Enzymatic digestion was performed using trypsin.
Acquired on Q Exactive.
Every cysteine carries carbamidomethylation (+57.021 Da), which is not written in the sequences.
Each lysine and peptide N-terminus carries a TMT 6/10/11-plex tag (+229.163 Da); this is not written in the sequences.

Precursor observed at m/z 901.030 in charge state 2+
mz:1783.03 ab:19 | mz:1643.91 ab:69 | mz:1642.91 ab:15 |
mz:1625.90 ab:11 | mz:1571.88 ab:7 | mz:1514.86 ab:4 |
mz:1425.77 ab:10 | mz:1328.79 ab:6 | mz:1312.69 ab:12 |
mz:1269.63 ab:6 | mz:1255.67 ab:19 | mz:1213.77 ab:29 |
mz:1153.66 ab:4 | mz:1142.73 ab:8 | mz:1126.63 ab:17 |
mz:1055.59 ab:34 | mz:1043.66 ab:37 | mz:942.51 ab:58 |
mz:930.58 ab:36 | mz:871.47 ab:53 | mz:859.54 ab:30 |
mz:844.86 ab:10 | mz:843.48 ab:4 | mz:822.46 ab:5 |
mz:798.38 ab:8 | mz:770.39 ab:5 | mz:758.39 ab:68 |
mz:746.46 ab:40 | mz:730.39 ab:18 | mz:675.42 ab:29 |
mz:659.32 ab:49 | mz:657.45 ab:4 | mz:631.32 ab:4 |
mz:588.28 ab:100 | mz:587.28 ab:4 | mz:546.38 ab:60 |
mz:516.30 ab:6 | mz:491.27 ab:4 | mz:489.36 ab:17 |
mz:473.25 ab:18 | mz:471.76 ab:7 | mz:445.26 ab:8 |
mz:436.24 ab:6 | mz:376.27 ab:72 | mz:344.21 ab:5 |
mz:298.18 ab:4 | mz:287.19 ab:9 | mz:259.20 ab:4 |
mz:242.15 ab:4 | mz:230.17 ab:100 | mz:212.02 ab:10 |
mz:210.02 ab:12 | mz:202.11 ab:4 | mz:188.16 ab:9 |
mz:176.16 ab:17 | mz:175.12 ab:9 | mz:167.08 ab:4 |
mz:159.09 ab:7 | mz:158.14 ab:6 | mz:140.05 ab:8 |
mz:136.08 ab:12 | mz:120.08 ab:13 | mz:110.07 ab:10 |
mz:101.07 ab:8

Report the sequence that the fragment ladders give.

The precursor at m/z 901.030 with charge 2+ has a neutral mass of 1800.045 Da.

y series, read from the C-terminus, beginning at water plus a proton (19.018):
y1 376.27: +357.25 = K(+229.16)
y2 489.36: +113.09 = L/I
y3 546.38: +57.02 = G
y4 675.42: +129.04 = E
y5 746.46: +71.04 = A
y6 859.54: +113.08 = L/I
y7 930.58: +71.04 = A
y8 1043.66: +113.08 = L/I
y9 1142.73: +99.07 = V
y10 1213.77: +71.04 = A
y11 1328.79: +115.02 = D
y? 1514.86: +186.07 = a gap (could be W, or A + D, or E + G, in either order)
End of the y ladder to MH+: 286.19 = G with the terminal +229.16

We read the b series from the N-terminus, starting from a proton (1.007):
b1 287.19: +286.18 = G with the terminal +229.16
b2 344.21: +57.02 = G
b3 473.25: +129.04 = E
b4 588.28: +115.03 = D
b5 659.32: +71.04 = A
b6 758.39: +99.07 = V
b7 871.47: +113.08 = L/I
b8 942.51: +71.04 = A
b9 1055.59: +113.08 = L/I
b10 1126.63: +71.04 = A
b11 1255.67: +129.04 = E
b12 1312.69: +57.02 = G
b13 1425.77: +113.08 = L/I
Going from the last b ion to the whole peptide (MH+ minus water): 357.27 = K(+229.16)

The match is the peptide GGEDAVLALAEGLK. Its calculated mass is 1800.040 Da. Telling L from I takes more than these masses.

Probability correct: 0.99
Fragment ions: [(230.17, "tag ion"), (259.20, "a1"), (287.19, "b1"), (344.21, "b2"), (376.27, "y1"), (445.26, "a3"), (473.25, "b3"), (489.36, "y2"), (546.38, "y3"), (588.28, "b4"), (631.32, "a5"), (659.32, "b5"), (675.42, "y4"), (730.39, "a6"), (746.46, "y5"), (758.39, "b6"), (843.48, "a7"), (859.54, "y6"), (871.47, "b7"), (930.58, "y7"), (942.51, "b8"), (1043.66, "y8"), (1055.59, "b9"), (1126.63, "b10"), (1142.73, "y9"), (1213.77, "y10"), (1255.67, "b11"), (1312.69, "b12"), (1328.79, "y11"), (1425.77, "b13"), (1514.86, "y13")]